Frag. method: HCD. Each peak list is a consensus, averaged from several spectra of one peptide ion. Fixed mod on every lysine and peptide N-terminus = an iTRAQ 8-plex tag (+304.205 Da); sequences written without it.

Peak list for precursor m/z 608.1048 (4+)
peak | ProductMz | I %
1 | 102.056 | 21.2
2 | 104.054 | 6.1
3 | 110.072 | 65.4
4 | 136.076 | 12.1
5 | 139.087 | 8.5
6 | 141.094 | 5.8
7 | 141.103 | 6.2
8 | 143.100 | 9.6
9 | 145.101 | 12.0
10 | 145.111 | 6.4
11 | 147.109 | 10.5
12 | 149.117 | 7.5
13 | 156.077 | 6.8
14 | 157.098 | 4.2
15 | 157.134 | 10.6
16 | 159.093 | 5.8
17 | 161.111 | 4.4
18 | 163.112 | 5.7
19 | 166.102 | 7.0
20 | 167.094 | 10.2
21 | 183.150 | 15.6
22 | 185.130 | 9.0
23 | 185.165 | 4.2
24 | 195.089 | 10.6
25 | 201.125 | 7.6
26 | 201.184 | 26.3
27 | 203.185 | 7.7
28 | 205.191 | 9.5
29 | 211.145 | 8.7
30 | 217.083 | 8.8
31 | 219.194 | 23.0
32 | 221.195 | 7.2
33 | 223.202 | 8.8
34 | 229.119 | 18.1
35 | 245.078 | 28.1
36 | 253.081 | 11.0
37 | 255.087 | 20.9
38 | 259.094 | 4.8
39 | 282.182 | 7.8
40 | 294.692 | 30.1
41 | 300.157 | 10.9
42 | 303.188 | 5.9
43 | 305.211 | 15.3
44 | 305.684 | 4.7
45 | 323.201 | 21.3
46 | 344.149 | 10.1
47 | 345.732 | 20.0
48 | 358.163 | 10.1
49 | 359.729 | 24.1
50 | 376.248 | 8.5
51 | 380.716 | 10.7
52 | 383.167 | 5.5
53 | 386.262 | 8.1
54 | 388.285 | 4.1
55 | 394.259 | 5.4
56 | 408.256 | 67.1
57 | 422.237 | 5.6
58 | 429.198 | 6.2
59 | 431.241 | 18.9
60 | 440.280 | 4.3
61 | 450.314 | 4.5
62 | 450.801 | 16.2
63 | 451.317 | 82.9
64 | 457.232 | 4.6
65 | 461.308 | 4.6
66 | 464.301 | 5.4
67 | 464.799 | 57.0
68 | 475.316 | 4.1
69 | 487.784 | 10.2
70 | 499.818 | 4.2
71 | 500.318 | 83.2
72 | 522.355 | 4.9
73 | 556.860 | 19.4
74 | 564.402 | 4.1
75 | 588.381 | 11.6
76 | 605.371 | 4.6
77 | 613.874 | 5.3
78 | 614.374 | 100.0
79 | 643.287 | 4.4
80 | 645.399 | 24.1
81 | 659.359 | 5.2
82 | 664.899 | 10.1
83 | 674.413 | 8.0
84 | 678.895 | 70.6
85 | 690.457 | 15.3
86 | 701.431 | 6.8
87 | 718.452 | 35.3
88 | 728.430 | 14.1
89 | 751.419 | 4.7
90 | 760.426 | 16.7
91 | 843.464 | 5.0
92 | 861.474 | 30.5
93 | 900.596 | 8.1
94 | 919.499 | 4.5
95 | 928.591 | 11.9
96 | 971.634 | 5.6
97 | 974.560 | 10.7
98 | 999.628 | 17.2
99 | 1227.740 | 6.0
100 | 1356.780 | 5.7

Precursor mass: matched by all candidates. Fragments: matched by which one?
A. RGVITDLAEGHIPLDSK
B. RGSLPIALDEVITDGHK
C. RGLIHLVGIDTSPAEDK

B fits best.

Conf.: 99%
Identified fragments: 102.06: Imm-E, 110.07: Imm-H, 157.13: internal-IA-CO, 167.09: internal-GH-CO, 183.15: internal-LP-CO, 185.13: internal-IA, 195.09: internal-GH, 201.13: internal-SL, 211.15: internal-LP, 217.08: internal-TD, 229.12: internal-LD, 245.08: internal-DE, 282.18: internal-PIA, 294.69: y2 2+, 300.16: internal-ALD, 303.19: b3 2+, 305.21: whole tag, 323.20: y3 2+, 344.15: internal-DEV, 358.16: internal-LDE, 359.73: b4 2+, 380.72: y4 2+, 408.26: b5 2+, 422.24: y5-H2O 2+, 429.20: internal-ALDE, 431.24: y5 2+, 451.32: y1, 457.23: internal-LDEV, 464.80: b6 2+, 487.78: y6 2+, 500.32: b7 2+, 556.86: b8 2+, 588.38: y2, 605.37: b3, 614.37: b9 2+, 645.40: y3, 659.36: y9 2+, 678.90: b10 2+, 690.46: a4, 701.43: b4-NH3, 718.45: b4, 728.43: b11 2+, 751.42: y11 2+, 760.43: y4, 843.46: y5-H2O, 861.47: y5, 900.60: a6, 928.59: b6, 971.63: a7, 974.56: y6, 999.63: b7, 1227.74: b9, 1356.78: b10